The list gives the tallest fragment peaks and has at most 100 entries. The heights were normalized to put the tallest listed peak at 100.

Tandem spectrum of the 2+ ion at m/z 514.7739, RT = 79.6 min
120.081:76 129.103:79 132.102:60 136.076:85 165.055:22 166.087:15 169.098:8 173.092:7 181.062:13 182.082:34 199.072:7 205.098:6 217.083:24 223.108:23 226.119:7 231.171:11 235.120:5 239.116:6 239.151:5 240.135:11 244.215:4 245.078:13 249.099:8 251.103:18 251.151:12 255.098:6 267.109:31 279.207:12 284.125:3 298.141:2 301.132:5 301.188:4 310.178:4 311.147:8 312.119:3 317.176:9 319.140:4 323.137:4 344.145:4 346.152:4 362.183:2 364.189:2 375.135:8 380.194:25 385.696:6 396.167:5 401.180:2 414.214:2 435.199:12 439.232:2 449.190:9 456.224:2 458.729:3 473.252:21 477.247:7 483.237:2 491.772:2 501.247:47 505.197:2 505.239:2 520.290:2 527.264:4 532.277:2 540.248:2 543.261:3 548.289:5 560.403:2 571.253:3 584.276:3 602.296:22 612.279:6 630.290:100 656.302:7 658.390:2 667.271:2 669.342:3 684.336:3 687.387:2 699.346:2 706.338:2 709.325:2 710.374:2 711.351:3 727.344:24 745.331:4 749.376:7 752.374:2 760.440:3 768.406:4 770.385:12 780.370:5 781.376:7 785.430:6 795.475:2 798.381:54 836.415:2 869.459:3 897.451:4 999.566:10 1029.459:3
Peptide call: SYLHEPAVL
Confidence: 0.99
Next best: -
PTMs: none | Formula: C48H73N11O14 | Calculated monoisotopic mass: 1027.5338 Da | Error: -0.6 ppm | Intensity explained: 48% | Bond coverage: 7 of 8 | Observed mass: 1027.533 Da | Order not shown by the fragments: S1-Y2
Matched peaks:
b5+	630.290
imm. Y	136.076
y1+	132.102
b7+	798.381
b4+	501.247
internal-LHE	380.194
b6+	727.344
a2+	223.108
a5+	602.296
a4+	473.252
b2+	251.103
a7+	770.385
internal-HEPA	435.199
y2+	231.171
internal-LHEP	477.247
b5-H2O+	612.279
b7-H2O+	780.370
b8+	897.451
internal-YLHE	543.261
y7-H2O+	760.440
a8+	869.459
internal-YLH	414.214
internal-EPA	298.141
internal-LHE-H2O	362.183
b3+	364.189
a6+	699.346
b4-H2O+	483.237

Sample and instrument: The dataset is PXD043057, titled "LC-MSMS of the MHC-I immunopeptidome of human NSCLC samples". Material from Homo sapiens was analysed. Recorded for this sample: material: lung tumor tissue; clinical group: non-small cell lung carcinoma; extract: MHC class I immunoprecipitation (W6/32), eluted peptides. The peptides went into the measurement without being digested by a protease. Instrument used: orbitrap.